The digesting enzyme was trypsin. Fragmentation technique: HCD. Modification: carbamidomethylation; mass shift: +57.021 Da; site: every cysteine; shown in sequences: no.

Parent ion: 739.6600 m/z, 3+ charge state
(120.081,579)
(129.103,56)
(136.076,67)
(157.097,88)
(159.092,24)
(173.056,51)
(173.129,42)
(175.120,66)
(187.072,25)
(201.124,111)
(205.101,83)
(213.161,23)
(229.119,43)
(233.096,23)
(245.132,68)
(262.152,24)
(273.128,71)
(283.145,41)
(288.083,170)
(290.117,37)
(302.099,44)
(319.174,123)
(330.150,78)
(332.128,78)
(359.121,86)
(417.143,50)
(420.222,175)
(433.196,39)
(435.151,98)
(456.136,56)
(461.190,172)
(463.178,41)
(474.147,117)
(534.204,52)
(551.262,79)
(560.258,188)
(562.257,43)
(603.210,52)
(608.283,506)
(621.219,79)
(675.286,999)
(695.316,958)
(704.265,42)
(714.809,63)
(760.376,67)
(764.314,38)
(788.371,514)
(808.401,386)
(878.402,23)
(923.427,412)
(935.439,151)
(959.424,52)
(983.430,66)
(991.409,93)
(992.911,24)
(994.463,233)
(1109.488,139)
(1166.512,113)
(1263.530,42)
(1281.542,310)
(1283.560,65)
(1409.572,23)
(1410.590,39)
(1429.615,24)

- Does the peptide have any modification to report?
  Yes. Mods: acetylation on the N-terminus.

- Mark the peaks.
  imm F: 120.081
internal-GD: 173.056
internal-LS-CO: 173.129
y1: 175.120
internal-DA: 187.072
internal-LS: 201.124
internal-MT-CO: 205.101
internal-DI: 229.119
internal-MT: 233.096
y2: 262.152
internal-GMT: 290.117
internal-DAD: 302.099
y3: 319.174
b3: 332.128
internal-GDAD: 359.121
y4: 420.222
y5: 551.262
y6: 608.283
y7: 695.316
y8: 808.401
y9: 923.427
y10: 994.463
y11: 1109.488
y12: 1166.512
y13-NH3: 1263.530
b13: 1409.572
y14-NH3: 1410.590

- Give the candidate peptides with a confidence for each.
  [+42.0106]-TMGMVDIFNGDADLSGMTGSR - 0.99

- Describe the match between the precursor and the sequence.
  A theoretical m/z of 739.6589 puts the error at +1.5 ppm.

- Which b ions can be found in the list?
  b3 and b13.

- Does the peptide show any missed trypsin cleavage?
  No missed cleavages.